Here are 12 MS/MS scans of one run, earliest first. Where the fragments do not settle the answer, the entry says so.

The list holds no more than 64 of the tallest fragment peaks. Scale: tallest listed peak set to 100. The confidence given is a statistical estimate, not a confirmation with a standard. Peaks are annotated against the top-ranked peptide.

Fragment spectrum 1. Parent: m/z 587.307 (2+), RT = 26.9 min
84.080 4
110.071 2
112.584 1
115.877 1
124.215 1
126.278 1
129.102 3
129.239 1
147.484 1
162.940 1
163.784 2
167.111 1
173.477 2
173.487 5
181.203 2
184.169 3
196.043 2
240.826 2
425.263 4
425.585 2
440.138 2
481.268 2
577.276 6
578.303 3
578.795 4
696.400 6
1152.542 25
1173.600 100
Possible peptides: no peptide assigned
Neutral mass: 1172.599 Da

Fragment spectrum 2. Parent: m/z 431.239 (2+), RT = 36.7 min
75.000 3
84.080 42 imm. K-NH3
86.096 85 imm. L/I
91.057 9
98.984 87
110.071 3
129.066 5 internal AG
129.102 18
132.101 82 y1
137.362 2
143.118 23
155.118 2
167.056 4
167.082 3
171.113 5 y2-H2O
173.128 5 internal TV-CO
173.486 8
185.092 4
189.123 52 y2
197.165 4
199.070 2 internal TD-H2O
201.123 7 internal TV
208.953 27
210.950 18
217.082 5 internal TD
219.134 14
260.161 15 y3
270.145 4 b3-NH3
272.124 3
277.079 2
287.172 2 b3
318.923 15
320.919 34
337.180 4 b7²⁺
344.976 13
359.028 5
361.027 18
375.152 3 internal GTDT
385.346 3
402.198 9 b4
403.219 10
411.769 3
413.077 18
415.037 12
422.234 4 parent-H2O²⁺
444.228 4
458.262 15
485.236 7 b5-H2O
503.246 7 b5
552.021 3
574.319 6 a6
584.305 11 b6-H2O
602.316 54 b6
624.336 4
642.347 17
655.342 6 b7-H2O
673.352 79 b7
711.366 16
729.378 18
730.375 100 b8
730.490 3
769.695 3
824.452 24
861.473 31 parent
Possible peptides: {"KGTDTVAGL": "high"}
Mods: none | Theoretical neutral mass: 860.4603 Da | Protein's organism: Homo sapiens | Neutral mass: 860.463 Da | Residues whose order the peaks leave open: K1-T3

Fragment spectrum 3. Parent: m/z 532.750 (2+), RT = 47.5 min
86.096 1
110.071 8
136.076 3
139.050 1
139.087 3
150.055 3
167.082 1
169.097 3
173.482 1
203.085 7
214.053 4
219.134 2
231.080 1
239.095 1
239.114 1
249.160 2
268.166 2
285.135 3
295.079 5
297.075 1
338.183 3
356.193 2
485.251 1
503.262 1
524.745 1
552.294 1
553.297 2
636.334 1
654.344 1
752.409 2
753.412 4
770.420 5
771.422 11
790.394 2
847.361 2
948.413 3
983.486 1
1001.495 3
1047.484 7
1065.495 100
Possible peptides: unidentified
Neutral mass: 1063.485 Da

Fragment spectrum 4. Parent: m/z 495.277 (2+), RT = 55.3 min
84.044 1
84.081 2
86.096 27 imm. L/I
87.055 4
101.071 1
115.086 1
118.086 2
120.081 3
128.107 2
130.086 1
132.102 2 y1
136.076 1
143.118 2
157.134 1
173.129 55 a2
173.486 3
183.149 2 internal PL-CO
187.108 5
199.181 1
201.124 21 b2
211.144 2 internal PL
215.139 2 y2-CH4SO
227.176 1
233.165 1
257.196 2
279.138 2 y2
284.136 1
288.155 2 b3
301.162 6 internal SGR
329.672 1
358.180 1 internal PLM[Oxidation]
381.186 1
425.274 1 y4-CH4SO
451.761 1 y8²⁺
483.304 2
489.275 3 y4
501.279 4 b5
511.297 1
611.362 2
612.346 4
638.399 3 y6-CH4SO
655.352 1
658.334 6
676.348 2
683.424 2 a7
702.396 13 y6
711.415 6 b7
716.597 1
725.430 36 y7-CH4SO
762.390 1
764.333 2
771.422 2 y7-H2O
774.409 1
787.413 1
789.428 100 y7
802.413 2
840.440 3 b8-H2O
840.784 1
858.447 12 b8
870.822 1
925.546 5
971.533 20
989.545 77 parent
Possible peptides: {"SLSGRPLM[Oxidation]L": "high"}
Mods: oxidation on M8 | Theoretical neutral mass: 988.5376 Da | Protein's organism: Homo sapiens | Neutral mass: 988.539 Da | Residues whose order the peaks leave open: G4-R5, P6-L7

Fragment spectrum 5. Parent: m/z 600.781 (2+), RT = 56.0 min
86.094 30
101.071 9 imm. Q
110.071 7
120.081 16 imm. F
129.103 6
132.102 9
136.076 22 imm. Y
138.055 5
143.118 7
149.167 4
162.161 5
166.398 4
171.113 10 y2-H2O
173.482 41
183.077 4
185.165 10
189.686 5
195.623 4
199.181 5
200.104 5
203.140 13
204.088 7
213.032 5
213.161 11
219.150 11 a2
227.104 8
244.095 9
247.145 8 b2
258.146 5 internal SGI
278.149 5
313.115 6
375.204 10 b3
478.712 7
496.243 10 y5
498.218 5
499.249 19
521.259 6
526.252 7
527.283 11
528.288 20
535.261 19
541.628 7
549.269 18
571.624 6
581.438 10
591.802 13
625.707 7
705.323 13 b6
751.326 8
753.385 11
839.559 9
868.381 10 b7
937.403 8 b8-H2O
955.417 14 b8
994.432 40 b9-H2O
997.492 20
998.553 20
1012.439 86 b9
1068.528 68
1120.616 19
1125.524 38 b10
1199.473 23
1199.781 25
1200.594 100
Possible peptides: {"FVQDSQYSGIG": "very high"}
Mods: none | Theoretical neutral mass: 1199.5459 Da | Protein's organism: Homo sapiens | Neutral mass: 1199.547 Da | Residues whose order the peaks leave open: F1-V2, D4-Q6

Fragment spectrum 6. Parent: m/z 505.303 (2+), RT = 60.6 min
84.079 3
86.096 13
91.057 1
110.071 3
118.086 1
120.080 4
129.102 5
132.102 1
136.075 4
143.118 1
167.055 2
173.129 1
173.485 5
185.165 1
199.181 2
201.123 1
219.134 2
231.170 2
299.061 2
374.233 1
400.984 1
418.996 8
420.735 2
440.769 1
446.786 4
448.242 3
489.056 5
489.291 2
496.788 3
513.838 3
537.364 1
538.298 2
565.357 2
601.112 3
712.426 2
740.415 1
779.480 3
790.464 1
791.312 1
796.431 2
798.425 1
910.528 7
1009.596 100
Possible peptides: no peptide assigned
Neutral mass: 1008.591 Da

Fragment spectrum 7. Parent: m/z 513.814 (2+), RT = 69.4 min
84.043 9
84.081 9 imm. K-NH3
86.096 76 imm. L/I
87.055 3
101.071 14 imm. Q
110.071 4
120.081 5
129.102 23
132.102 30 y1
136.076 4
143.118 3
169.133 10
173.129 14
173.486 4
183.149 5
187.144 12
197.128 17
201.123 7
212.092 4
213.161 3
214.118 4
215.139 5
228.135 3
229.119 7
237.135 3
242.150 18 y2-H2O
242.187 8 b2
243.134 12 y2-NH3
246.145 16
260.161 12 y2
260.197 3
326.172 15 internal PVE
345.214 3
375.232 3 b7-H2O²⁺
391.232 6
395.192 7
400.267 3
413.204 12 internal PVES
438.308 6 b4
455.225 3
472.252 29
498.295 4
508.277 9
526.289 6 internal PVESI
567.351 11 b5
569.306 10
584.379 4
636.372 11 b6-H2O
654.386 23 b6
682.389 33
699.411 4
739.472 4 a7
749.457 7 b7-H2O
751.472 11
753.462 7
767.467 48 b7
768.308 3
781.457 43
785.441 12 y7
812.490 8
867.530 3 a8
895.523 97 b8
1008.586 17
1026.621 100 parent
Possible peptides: {"KLPVESIQI": "high"}
Mods: none | Theoretical neutral mass: 1025.6121 Da | Protein's organism: Homo sapiens | Neutral mass: 1025.613 Da | Residues whose order the peaks leave open: K1-L2, P3-V4

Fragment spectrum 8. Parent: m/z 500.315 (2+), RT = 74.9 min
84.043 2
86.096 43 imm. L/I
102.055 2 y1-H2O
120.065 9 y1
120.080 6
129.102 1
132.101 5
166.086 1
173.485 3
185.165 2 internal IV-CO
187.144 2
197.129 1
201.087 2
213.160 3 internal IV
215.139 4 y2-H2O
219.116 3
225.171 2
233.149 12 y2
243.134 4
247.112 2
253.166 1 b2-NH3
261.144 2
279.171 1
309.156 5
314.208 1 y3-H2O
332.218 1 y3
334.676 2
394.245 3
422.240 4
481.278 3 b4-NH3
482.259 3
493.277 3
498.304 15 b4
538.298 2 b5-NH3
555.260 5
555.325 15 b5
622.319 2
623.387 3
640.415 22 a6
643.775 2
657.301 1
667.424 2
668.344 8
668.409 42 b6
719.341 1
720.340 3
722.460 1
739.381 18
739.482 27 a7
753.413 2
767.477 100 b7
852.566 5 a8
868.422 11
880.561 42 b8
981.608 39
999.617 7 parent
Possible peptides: {"RLIDGIVLT": "high"}
Mods: none | Theoretical neutral mass: 998.6124 Da | Protein's organism: Homo sapiens | Neutral mass: 998.615 Da | Residues whose order the peaks leave open: R1-D4

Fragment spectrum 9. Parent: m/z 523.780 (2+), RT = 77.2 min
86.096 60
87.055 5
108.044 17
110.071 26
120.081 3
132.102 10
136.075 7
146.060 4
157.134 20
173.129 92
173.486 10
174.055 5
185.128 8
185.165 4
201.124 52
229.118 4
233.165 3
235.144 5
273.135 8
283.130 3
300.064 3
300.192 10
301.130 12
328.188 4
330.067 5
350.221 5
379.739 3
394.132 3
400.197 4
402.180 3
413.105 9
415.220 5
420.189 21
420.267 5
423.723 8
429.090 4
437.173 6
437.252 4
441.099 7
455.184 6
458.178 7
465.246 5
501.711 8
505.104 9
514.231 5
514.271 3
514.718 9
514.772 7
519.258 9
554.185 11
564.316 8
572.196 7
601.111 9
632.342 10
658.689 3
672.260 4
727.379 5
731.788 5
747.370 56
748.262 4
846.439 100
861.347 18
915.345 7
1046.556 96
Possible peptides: no confident match
Neutral mass: 1045.545 Da

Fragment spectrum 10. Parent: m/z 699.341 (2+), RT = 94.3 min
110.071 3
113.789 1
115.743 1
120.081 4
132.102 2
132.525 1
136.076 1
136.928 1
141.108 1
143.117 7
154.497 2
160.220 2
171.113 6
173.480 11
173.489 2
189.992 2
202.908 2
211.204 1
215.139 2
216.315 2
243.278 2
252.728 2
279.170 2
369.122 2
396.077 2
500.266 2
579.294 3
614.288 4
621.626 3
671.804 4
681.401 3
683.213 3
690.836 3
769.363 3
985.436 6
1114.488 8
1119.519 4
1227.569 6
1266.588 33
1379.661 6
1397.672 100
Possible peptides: unidentified
Neutral mass: 1396.667 Da

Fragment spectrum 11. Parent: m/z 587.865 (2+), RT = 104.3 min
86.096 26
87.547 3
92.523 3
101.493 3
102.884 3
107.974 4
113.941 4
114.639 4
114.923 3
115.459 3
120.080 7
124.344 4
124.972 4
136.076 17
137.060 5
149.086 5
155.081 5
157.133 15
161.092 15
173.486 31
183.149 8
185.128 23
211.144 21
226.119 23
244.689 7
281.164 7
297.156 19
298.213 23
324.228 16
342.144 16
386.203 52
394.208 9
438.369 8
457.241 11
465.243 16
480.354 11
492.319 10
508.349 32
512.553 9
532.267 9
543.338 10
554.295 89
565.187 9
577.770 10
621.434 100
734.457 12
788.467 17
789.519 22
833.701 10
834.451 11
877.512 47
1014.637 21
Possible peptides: no peptide assigned
Neutral mass: 1173.715 Da

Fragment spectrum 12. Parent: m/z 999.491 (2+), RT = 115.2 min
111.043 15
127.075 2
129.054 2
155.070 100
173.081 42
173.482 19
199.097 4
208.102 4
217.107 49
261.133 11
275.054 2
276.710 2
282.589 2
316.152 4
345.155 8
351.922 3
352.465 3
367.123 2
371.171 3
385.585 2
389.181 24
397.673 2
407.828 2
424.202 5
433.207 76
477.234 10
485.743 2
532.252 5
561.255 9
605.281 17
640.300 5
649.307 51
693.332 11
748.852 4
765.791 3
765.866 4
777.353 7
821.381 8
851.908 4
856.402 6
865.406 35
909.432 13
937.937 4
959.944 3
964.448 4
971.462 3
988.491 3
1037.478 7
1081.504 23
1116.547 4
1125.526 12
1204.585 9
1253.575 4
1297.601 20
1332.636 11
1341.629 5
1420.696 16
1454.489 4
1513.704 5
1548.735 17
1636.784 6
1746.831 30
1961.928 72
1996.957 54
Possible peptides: unassigned
Neutral mass: 1996.967 Da

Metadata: Sample organism: Homo sapiens. Sample conditions: run type: fraction series; strain: SK-N-MC expressing HLA-A*02:01; material: cells; health: Ewing sarcoma; treatment: untreated; extract: HLA class I peptides (bb7.2 immunoprecipitation); fraction: 4. The peptides under study were measured in the absence of a protease digestion step. Acquisition instrument: Orbitrap Fusion.